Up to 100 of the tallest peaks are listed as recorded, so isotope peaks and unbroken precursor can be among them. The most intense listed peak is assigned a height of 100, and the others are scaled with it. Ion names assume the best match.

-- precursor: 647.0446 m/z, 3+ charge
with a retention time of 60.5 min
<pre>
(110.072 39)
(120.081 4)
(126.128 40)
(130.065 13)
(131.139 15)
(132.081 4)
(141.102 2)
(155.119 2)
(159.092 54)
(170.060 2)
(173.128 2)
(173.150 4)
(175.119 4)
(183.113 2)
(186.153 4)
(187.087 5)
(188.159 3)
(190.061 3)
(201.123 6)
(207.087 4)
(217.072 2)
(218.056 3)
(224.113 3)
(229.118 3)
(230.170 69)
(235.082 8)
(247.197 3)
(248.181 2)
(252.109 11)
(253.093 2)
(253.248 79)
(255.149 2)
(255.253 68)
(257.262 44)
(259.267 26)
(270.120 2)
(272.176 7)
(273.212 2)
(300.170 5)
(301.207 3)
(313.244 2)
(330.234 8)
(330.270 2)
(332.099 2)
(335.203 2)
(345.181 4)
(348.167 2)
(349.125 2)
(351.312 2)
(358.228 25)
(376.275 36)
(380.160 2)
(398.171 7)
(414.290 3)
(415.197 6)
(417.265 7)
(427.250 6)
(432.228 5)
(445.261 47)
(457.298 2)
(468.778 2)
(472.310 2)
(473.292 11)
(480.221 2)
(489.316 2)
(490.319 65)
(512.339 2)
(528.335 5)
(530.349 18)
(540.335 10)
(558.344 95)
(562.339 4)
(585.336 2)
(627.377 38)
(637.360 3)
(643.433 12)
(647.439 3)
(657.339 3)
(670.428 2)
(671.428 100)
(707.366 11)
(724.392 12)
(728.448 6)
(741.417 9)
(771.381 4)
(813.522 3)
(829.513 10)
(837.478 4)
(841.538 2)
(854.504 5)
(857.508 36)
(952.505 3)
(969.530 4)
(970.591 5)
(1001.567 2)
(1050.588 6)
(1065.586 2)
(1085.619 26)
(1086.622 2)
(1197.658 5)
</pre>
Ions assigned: y1 376.275, y2 490.319, y3 627.377, y4 741.417, y5 854.504, y6 969.530, b1 358.228, b2 445.261, b3 558.344, b4 671.428, b5 857.508, b6 970.591, b7 1085.619, y2-H2O 472.310, y2-NH3 473.292, y4-NH3 724.392, y5-NH3 837.478, y6-NH3 952.505, y7-NH3 1065.586, b2-H2O 427.250, b3-H2O 540.335, a1 330.234, a2 417.265, a3 530.349, a4 643.433, a5 829.513, int. SL-CO 173.128, int. SL-H2O 183.113, int. SL 201.123, int. NH-CO 224.113, int. LD 229.118, int. NH 252.109, int. IW-CO 272.176, int. IW 300.170, int. WLD 415.197, int. DLNH 480.221, immonium H 110.072, immonium W 159.092, whole tag 230.170, reporter ion 126.128, reporter ion 131.139, b7 13C 1086.622
Leading candidate: [TMT6plex]-QSLIWLDLNHNK[TMT6plex]
Reliability: 0.99
Modifications: a TMT 6/10/11-plex tag on the N-terminus and a TMT 6/10/11-plex tag on K12 | Precursor error: +1.4 ppm | Cleavages seen: 11 of 11 | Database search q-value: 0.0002 | Precursor neutral mass: 1938.112 Da | Order not shown by the fragments: none

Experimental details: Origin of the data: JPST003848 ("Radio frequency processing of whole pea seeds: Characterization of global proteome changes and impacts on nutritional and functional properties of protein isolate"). The analysed material came from Lathyrus oleraceus subsp. oleraceus. Conditions of this sample: material: seed protein isolate. Peptides were produced with trypsin as the protease. Acquisition was done on Q Exactive.